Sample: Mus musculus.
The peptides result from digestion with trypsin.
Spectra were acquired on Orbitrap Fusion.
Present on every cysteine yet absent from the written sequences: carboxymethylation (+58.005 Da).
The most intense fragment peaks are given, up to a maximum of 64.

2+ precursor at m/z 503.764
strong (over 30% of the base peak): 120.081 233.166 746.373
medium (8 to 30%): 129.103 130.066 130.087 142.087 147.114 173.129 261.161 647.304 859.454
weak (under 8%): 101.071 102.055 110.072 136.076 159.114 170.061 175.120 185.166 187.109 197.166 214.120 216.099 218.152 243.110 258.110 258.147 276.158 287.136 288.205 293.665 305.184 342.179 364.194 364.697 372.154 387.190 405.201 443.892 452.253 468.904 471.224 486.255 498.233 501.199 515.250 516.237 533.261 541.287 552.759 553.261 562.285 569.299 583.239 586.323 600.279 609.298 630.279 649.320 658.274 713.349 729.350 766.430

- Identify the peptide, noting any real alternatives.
  FIVNQEEK
Probability correct: 99%

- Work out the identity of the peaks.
  101.071 Imm-Q; 102.055 Imm-E; 120.081 Imm-F; 129.103 y1-H2O; 130.087 y1-NH3; 147.114 y1; 214.120 int VN; 233.166 a2; 243.110 int NQ; 258.110 int QE; 258.147 y2-H2O; 261.161 b2; 276.158 y2; 342.179 int VNQ; 372.154 int NQE; 387.190 y3-H2O; 405.201 y3; 471.224 int VNQE; 501.199 int NQEE; 515.250 y4-H2O; 516.237 y4-NH3; 533.261 y4; 630.279 y5-NH3; 647.304 y5; 729.350 y6-NH3; 746.373 y6; 859.454 y7

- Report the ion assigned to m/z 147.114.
  The ion observed at m/z 147.114 is y1. It represents the last residue (K), charge 1+.

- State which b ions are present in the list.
  b2.

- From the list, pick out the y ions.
  y1, y2, y3, y4, y5, y6 and y7.

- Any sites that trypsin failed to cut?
  Count: 0.